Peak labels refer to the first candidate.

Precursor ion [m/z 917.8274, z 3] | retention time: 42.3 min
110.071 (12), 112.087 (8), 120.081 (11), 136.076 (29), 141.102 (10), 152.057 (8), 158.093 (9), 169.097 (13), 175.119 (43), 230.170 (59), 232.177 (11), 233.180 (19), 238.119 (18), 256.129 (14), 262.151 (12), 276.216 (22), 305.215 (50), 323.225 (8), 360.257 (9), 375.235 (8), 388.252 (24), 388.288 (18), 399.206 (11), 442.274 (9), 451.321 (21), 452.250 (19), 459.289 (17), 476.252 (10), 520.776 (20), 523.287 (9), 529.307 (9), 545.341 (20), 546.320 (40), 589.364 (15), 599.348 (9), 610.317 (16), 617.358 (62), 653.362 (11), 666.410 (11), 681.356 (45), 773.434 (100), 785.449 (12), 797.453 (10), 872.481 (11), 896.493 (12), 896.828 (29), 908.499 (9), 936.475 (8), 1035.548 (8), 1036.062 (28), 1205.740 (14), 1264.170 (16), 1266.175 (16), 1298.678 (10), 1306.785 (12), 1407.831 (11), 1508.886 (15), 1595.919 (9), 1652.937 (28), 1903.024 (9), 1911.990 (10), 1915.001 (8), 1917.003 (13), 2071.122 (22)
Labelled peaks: y1 +R (175.119), y2 +S (262.151), y3 +L (375.235), y5 +GL (545.341), y7 +PM (773.434), y8 +K(+304.21) (1205.740), y9 +T (1306.785), y10 +T (1407.831), y11 +T (1508.886), y12 +S (1595.919), y13 +G (1652.937), y14(2+) +Y (908.499), y15 +S (1903.024), y17 +PA (2071.122), y17(2+) (1036.062), b1 +(+304.21)-M(+15.99) (452.250), b2 +A (523.287), b3 +S (610.317), b4 +A (681.356), b7 +PAS (936.475), y1-NH3 (158.093), b2-CH4SO (459.289), b3-CH4SO (546.320), b4-CH4SO (617.358), b6-CH4SO (785.449), b7-CH4SO (872.481), b8-CH4SO (1035.548), a4 (653.362), parent-CH4SO(3+) (896.493), int(SAP-H2O) (238.119), int(SAP) (256.129), int(PMGL) (399.206), imm. R-NH3 (112.087), imm. Y (136.076), tag ion (305.215), parent-CH4SO(3+) M+1 (896.828)
Top candidate: (+304.21)-M(+15.99)ASAPASYGSTTTK(+304.21)PMGLLSR
Confidence: confident, 99%
Lower-ranked matches: none close
Modified residues: a TMTpro tag on the N-terminus, oxidation on M1 and a TMTpro tag on K14 | Chemical formula: C106[13C]14H201N27[15N]4O37S2 | Theoretical neutral mass: 2750.4592 Da | Intensity explained: 65% | Backbone bonds with an ion: 17 of 20

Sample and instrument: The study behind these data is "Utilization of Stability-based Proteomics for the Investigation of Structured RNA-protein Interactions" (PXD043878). The sample is from Homo sapiens. Sample details: strain: LNCaP; material: nuclear lysate. Protease used: trypsin. The peptide ions were fragmented by HCD; the mass spectrometer was Orbitrap Exploris 480.